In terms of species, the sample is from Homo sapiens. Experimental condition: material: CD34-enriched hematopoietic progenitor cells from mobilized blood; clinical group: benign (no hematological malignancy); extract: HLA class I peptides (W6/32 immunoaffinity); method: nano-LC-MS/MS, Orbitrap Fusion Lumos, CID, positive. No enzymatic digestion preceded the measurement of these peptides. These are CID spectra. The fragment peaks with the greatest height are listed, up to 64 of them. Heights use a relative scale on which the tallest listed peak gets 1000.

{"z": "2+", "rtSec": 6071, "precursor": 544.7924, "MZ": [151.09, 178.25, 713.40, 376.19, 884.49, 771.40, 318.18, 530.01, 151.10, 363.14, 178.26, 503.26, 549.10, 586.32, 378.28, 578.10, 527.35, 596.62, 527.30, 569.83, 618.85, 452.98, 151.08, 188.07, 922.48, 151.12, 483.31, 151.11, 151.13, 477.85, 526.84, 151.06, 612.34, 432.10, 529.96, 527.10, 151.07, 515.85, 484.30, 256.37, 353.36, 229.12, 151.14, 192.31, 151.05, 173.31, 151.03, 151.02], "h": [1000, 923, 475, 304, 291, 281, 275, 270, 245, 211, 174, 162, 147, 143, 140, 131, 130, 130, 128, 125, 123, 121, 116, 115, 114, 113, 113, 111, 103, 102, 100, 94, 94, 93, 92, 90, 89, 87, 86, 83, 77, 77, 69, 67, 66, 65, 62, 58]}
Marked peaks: 318.18 (y(2)); 503.26 (y(4)); 713.40 (y(6)); 229.12 (b(2)); 376.19 (b(3)); 586.32 (b(5)); 771.40 (b(7)); 884.49 (b(8))
Call: VEFPIGQIW, very strong, 99%
PTMs: none
Elemental formula: C54H77N11O13
Bonds covered: 5 of 8
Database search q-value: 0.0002
Protein match: von Willebrand factor C and EGF domain-containing protein (VWCE, Q96DN2)
Residues: 575-583
Taxon: Homo sapiens
Precursor neutral mass: 1087.570 Da